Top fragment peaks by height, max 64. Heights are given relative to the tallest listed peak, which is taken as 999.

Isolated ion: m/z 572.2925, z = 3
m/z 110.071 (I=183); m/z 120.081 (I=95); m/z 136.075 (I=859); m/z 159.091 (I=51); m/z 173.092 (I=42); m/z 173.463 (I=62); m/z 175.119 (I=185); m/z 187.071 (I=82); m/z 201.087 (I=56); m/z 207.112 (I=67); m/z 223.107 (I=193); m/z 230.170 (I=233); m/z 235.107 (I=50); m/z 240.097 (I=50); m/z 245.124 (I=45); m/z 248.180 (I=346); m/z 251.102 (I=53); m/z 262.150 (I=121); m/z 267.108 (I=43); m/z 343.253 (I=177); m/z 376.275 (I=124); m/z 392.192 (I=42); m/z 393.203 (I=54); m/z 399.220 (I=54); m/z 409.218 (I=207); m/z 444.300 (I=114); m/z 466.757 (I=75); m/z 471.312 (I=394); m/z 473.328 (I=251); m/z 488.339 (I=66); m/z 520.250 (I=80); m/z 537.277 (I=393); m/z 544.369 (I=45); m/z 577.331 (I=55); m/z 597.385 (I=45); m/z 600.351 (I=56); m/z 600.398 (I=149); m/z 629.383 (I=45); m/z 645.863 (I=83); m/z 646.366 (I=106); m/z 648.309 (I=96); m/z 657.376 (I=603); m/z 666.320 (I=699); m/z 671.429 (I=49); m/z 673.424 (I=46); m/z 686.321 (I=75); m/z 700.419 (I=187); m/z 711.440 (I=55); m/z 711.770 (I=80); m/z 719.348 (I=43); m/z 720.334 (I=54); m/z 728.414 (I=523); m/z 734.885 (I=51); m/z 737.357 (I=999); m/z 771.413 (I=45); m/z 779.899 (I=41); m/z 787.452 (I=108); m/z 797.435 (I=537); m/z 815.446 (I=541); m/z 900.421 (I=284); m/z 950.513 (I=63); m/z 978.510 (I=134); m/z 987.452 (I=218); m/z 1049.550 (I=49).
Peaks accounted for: 120.08: immonium F | 136.08: immonium Y | 173.09: int AE-28 | 175.12: y1 | 187.07: int Q[Deamidated]G | 201.09: int AE | 207.11: int YA-28 | 223.11: int SY-28 | 230.17: intact tag | 235.11: int YA | 245.12: y2-17 | 251.10: int SY | 262.15: y2 | 343.25: b1 | 392.19: y3-17 | 409.22: y3 | 471.31: b2 | 520.25: y4-17 | 537.28: y4 | 600.35: b3 | 629.38: a4 | 648.31: y5-18 | 657.38: b4 | 666.32: y5 | 700.42: a5 | 719.35: y6-18 | 720.33: y6-17 | 728.41: b5 | 737.36: y6 | 787.45: a6 | 797.44: b6-18 | 815.45: b6 | 900.42: y7 | 950.51: a7 | 978.51: b7 | 987.45: y8 | 1049.55: b8
Top hit: [TMT6plex]-LQQ[Deamidated]GASYAEQFSR [very strong, 98%]
Molecular formula: C72[13C]4H116N19[15N]O25; Monoisotopic mass: 1713.8525 Da; Cleavages seen: 12 of 12; Organism: Chaetomium thermophilum; Neutral mass: 1713.856 Da; Order not fixed by the main ion series: none

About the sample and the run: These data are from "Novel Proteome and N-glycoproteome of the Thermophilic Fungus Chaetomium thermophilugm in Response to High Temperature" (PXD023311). The origin of the sample is Thermochaetoides thermophila. The sample: strain: CGMCC 3.17990; material: mycelium; medium: CCM medium; time: 3 days growth; temperature: 30, 50 and 55 °C mixed in one TMT set; fraction: 15. Protein cleavage by trypsin. The measurements used Q Exactive Plus as the mass spectrometer and HCD for fragmentation.